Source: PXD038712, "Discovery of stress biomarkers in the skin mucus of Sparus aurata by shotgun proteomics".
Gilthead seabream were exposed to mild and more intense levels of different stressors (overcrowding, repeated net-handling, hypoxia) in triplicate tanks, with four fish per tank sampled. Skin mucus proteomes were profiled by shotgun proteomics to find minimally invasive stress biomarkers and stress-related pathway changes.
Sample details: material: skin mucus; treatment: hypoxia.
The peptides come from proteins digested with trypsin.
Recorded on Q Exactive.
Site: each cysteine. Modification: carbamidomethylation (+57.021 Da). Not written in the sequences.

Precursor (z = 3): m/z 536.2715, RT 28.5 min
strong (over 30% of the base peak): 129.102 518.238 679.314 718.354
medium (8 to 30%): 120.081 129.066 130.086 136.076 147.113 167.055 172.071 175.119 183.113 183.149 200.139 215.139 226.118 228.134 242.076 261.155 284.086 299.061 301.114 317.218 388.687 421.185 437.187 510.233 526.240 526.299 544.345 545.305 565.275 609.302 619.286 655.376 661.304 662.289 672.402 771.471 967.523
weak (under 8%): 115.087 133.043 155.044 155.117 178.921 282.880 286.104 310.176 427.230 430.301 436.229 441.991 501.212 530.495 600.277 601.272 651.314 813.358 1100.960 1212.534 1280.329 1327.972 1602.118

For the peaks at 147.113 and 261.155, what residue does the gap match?
A difference of 114.042 is observed; it matches asparagine (N), residue mass 114.043.

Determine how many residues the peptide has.
14 residues in total.

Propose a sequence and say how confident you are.
ELHGQNPIVTPCNK (very strong)

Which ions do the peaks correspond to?
y1-H2O 129.10, y1-NH3 130.09, imm. C(cam) 133.04, y1 147.11, a2 215.14, y2 261.16, b7(2+) 388.69, y3 421.19, b8-H2O(2+) 436.23, internal HGQN 437.19, y4-NH3 501.21, y4 518.24, b5 565.28, y5-H2O 601.27, y5 619.29, b6-H2O 661.30, b6-NH3 662.29, b6 679.31, y6 718.35
Apparently also in the isolation window: NGEVQNLAVK (2+, m/z 536.29): b2 172.07, b3 301.11, y3 317.22, y4 430.30, y5 544.35, y6 672.40, y7 771.47